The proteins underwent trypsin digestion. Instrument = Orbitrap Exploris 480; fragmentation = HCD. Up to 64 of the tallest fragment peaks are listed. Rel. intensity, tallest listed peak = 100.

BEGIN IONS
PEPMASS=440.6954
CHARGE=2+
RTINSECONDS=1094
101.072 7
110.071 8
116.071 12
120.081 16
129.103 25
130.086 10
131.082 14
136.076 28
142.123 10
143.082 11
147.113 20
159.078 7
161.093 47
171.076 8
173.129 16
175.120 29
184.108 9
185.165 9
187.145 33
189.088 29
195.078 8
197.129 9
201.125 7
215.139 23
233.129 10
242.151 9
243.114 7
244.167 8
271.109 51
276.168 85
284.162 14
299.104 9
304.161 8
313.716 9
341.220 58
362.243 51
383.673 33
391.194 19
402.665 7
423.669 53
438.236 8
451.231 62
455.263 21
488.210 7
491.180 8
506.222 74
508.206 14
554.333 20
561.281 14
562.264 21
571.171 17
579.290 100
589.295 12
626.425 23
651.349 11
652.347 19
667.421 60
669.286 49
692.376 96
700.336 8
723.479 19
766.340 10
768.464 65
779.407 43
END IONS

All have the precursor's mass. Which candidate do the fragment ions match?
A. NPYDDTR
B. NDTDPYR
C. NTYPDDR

A, which is NPYDDTR. The number of matched b and y ions is 7 for A, 3 for B and 3 for C.

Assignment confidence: firm
Interpreted peaks: y1 at 175.120, y2 at 276.168, y3 at 391.194, y4 at 506.222, y5 at 669.286, y6 at 766.340, y6^2+ at 383.673, y4-H2O at 488.210, b2-NH3 at 195.078, a2 at 184.108, internal-PYDD at 491.180, imm(Y) at 136.076